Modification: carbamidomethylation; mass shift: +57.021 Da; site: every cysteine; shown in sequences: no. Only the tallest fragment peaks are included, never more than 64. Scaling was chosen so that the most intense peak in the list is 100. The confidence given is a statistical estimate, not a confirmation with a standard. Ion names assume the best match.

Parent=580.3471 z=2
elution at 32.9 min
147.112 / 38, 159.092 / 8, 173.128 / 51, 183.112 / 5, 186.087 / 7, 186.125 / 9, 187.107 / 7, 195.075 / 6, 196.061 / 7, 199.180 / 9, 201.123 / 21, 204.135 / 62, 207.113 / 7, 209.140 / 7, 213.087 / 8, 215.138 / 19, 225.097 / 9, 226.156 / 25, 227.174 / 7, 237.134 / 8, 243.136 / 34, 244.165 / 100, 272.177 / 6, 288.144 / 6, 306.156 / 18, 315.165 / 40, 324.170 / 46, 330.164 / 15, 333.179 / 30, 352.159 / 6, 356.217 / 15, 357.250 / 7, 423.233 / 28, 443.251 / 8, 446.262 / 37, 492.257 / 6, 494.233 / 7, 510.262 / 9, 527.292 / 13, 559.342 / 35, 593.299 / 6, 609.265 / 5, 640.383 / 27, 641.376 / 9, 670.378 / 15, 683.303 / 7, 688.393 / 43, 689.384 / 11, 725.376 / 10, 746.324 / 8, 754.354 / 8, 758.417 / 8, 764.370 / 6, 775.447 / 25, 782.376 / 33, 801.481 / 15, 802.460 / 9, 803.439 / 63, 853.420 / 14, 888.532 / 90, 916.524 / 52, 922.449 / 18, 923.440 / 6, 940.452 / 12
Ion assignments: y1 147.112, y2 244.165, y3 357.250, b4 527.292, b6 803.439, b7 916.524, y2-H2O 226.156, b4-NH3 510.262, a6 775.447, a7 888.532, int. LEL 356.217
Call: RQLELYLPK
Estimated probability: 0.99
Modified residues: none
Error: +3.1 ppm
Share of listed intensity explained: 34%
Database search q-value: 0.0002
From protein: Plasma serine protease inhibitor (SERPINA5, P05154)
Species: Homo sapiens
Another precursor seems to contribute: VSHVSTGGGASLELLEGK (3+), giving b2 187.107, y2 204.135, b4 423.233, y4 446.262, y5 559.342, b9 782.376, b10 853.420, b11 940.452

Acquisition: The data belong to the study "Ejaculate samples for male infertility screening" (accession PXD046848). The origin of the sample is Homo sapiens. Sample details: material: seminal plasma; clinical group: healthy normozoospermic fertile. Digested with trypsin. Data acquired on Q Exactive HF.